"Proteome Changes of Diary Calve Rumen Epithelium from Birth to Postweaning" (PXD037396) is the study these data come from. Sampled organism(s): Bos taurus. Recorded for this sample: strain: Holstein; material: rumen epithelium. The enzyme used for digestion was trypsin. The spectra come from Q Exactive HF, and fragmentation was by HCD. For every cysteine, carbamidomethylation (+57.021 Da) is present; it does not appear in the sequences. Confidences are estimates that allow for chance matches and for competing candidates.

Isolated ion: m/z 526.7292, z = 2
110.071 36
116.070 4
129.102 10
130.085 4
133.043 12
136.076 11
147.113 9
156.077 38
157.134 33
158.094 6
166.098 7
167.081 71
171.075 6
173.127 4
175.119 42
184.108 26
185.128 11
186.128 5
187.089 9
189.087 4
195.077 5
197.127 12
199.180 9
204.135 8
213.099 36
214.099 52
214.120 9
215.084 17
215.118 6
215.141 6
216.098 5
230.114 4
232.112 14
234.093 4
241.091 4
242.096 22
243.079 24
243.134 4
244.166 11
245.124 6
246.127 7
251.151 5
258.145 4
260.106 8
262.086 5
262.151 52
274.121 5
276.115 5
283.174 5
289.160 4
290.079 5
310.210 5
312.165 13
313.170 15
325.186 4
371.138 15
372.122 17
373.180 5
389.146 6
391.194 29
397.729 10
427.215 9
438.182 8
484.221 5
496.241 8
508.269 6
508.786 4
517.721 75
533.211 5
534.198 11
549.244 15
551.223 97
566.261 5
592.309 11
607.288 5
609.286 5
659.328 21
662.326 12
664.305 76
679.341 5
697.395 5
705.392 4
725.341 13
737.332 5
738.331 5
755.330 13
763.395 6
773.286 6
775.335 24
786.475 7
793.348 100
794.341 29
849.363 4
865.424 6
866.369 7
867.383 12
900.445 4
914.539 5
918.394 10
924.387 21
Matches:
1. QMELCESR (99%)
Mods: only the fixed ones
Molecular formula: C40H69N13O16S2
Monoisotopic mass: 1051.4427 Da
Intensity explained: 48%
Protein match: Desmoplakin (DSP, E1BKT9)
Residues: 688-695
Protein's organism: Bos taurus
Measured neutral mass: 1051.444 Da
Order not fixed by the main ion series: none
Fragment assignments:
ion	m/z
y6	793.348
y4	551.223
y5	664.305
p-18^2	517.721
y2	262.151
y1	175.119
y3	391.194
y6-18	775.335
b2-17	243.079
b2-18	242.096
y7	924.387
b3-17	372.122
b3-18	371.138
a2	232.112
immonium C(cam)	133.043
y4-17	534.198
b2	260.106
LC-28 internal	246.127
y2-17	245.124
EL-28 internal	215.141
b3	389.146
y1-17	158.094
b6-18	773.286
y4^2	276.115
CE-28 internal	262.086
y4-18	533.211
CE internal	290.079
y3-18	373.180
b4-18	484.221
LC internal	274.121
EL internal	243.134